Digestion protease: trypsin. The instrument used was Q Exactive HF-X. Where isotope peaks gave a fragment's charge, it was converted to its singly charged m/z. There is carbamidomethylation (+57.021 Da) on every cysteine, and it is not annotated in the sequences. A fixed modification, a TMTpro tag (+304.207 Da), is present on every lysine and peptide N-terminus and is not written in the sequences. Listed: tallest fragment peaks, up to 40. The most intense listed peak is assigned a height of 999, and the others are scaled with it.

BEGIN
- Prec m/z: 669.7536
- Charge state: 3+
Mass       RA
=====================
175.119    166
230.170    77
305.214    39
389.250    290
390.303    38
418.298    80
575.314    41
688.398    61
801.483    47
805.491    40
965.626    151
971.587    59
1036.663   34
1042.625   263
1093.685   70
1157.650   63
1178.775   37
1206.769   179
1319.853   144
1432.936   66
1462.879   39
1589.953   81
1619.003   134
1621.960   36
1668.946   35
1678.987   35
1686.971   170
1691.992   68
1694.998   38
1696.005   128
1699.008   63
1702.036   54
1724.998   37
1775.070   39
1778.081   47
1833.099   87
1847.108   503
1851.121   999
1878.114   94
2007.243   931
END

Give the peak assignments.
[(175.119, "y1 +R"), (389.250, "y3 +TL"), (575.314, "y5 +AD"), (688.398, "y6 +L"), (801.483, "y7 +I"), (971.587, "y9 +GL"), (1042.625, "y10 +A"), (1157.650, "y11 +D"), (1589.953, "y12 +K"), (418.298, "b1 +I"), (965.626, "b3 +KD"), (1036.663, "b4 +A"), (1093.685, "b5 +G"), (1206.769, "b6 +L"), (1319.853, "b7 +I"), (1432.936, "b8 +L"), (1619.003, "b10 +AD"), (1702.036, "b11-18"), (390.303, "a1"), (1178.775, "a6"), (2007.243, "p"), (305.214, "tag ion")]

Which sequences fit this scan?
- IKDAGLILADTLR, probability 0.99

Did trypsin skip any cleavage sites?
1 left uncut: after K2.

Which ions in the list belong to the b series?
b1, b3, b4, b5, b6, b7, b8 and b10.

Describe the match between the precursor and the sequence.
The expected m/z is 669.7534, making the error +0.2 ppm.

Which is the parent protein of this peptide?
Hydroxyacid-oxoacid transhydrogenase, mitochondrial (ADHFE1, A0A9F2KVH1), residues 395 to 407.